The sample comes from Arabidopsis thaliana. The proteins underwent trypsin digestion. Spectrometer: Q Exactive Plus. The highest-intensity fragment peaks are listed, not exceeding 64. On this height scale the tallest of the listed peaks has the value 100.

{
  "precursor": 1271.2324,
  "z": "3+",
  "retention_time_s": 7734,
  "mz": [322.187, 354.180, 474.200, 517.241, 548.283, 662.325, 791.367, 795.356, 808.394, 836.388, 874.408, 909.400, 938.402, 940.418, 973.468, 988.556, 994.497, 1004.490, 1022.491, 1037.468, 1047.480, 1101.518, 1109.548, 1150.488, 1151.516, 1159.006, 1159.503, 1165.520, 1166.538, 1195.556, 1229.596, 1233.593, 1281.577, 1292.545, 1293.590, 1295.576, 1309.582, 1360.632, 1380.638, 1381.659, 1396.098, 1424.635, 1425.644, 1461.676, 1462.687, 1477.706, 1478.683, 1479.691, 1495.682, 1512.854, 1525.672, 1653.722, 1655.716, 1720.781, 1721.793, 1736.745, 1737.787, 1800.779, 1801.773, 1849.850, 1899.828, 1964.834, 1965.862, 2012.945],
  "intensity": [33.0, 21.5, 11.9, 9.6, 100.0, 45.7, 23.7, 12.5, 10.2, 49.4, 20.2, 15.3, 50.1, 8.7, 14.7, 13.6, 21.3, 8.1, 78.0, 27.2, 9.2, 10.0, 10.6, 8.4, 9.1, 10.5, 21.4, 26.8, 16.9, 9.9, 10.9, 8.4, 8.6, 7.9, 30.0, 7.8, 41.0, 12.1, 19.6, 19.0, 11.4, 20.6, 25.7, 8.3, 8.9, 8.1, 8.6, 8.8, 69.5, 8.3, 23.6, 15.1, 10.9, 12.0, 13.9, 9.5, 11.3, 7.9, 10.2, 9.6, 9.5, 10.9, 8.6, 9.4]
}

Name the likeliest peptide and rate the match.
SVPTGSHEGGLPNFDPQQYM(+15.99)QTMQQVM(+15.99)ENPEFR, confident, 99%

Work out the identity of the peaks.
322.187	y2
354.180	internal PQQ
474.200	internal PNFD
517.241	internal PQQY
548.283	y4
662.325	y5
791.367	y6
795.356	b8
874.408	y7-CH4SO
909.400	b10
938.402	y7
973.468	y8-CH4SO
994.497	a11
1004.490	b11-H2O
1022.491	b11
1037.468	y8
1101.518	b12-H2O
1150.488	y18-NH3++
1159.006	y18++
1159.503	y18++ M+1
1165.520	y9
1229.596	y10-CH4SO
1233.593	b13
1293.590	y10
1360.632	y11-CH4SO
1380.638	b14
1424.635	y11
1425.644	y11 M+1
1461.676	y12-CH4SO
1462.687	y12-CH4SO M+1
1495.682	b15
1525.672	y12
1653.722	y13
1720.781	b17
1721.793	b17 M+1
1736.745	b31-H2O++
1800.779	y14
1801.773	y14 M+1
1899.828	y15-CH4SO

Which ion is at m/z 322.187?
The ion y2 accounts for m/z 322.187: the last 2 residues (FR), charge 1+.

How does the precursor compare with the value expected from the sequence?
Taking 1271.2310 as the calculated m/z, the error equals +1.1 ppm.

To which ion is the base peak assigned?
Peak m/z 548.283 -> y4: the last 4 residues (PEFR), charge 1+.